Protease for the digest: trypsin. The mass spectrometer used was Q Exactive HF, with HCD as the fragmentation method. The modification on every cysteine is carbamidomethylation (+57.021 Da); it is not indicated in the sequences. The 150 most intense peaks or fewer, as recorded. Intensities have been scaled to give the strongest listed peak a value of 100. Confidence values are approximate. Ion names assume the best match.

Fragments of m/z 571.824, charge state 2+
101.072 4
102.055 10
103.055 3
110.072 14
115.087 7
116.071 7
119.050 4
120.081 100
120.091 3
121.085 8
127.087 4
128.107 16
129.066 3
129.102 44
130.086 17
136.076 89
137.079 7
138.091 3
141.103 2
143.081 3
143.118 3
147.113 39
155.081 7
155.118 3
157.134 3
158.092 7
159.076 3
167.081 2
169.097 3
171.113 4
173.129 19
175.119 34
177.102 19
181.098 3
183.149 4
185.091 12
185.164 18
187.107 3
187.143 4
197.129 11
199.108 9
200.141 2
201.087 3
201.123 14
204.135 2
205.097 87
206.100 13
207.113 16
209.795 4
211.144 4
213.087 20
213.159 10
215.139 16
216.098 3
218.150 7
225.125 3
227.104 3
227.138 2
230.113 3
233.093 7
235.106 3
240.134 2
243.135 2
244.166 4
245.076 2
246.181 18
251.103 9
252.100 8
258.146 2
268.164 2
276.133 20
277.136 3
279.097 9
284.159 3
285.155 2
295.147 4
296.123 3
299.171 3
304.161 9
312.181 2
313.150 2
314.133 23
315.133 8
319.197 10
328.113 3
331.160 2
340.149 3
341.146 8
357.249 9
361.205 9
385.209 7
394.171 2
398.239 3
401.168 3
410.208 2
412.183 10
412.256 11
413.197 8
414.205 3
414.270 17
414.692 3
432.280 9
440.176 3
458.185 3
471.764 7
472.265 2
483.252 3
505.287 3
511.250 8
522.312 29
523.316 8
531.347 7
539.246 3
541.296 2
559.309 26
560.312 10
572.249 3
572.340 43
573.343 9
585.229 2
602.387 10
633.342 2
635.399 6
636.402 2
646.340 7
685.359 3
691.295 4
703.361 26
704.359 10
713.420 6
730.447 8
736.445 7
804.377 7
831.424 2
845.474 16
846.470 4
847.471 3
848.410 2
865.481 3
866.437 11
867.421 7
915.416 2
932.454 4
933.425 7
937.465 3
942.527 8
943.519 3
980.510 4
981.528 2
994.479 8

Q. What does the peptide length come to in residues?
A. 11 residues.

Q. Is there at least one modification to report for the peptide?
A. None.

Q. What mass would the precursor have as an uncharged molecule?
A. Taking the proton mass 1.00728 off the m/z and then multiplying by 2 gives 1141.633 Da.

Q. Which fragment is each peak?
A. 147.11 y1+, 218.15 y2+, 319.20 y3+, 432.28 y4+, 531.35 y5+, 602.39 y6+, 730.45 y7+, 845.47 y8+, 942.53 y9+, 471.76 y9++, 201.12 b2+, 413.20 b4+, 129.10 y1-H2O+, 130.09 y1-NH3+, 200.14 y2-H2O+, 414.27 y4-H2O+, 713.42 y7-NH3+, 173.13 a2+, 385.21 a4+, 101.07 Q immonium, 414.21 b4+ isotope, 472.27 y9++ isotope, 846.47 y8+ isotope, 847.47 y8+ 2nd isotope

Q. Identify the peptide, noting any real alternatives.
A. {"VTPDQAVLTAK": "near certain, 99%"}
Probably mixed in: FGAYGSPTDVK/2 at m/z 571.28, with 205.10 b2+, 246.18 y2+, 276.13 b3+, 361.21 y3+, 559.31 y5+, 646.34 y6+, 703.36 y7+, 937.47 y9+, 994.48 y10+